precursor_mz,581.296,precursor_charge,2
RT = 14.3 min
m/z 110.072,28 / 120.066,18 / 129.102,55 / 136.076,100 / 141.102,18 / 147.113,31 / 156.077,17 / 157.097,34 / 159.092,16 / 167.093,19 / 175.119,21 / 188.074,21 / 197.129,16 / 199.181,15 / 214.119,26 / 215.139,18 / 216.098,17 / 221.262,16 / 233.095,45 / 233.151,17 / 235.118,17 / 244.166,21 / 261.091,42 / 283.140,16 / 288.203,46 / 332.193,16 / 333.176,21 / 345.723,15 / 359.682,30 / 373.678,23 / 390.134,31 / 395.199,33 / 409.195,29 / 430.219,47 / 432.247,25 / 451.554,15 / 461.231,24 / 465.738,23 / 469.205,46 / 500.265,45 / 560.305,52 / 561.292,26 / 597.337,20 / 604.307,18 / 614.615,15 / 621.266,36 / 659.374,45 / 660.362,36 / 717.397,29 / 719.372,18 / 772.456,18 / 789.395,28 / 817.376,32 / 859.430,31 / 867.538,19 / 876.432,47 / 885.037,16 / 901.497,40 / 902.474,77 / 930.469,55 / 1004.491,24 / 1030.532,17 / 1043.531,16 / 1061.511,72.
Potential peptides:
  MEELVVENAK (99%)
PTMs: none; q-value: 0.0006; From protein: Glyoxylate reductase 1 (GOR1, P53839); Residues: 313-322; Species: Saccharomyces cerevisiae; Observed mass: 1160.577 Da; Order taken from the database: N8-A9
Matched peaks:
y1+ 147.113
y3+ 332.193
y4+ 461.231
y5+ 560.305
y6+ 659.374
y7+ 772.456
y8+ 901.497
y9+ 1030.532
b2+ 261.091
b3+ 390.134
y1-H2O+ 129.102
a2+ 233.095

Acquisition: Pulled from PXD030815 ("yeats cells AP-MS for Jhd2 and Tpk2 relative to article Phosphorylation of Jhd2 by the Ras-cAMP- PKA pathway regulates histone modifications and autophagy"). Species sampled: Saccharomyces cerevisiae. The study asks how glucose availability, via the Ras-cAMP-PKA pathway, regulates histone H3K4 trimethylation through phosphorylation of the demethylase Jhd2 by the PKA subunit Tpk2. Affinity purification-mass spectrometry of tagged Jhd2 and Tpk2 from yeast was used to find interacting proteins and to map Jhd2 phosphorylation sites (S321, S340). Recorded for this sample: material: affinity-purified protein complexes from cell lysate; medium: YPD rich medium; time: grown to OD600 1.0; extract: anti-FLAG or IgG bead affinity purification, on-bead trypsin digest. Protease: trypsin. Setup: Q Exactive HF, HCD.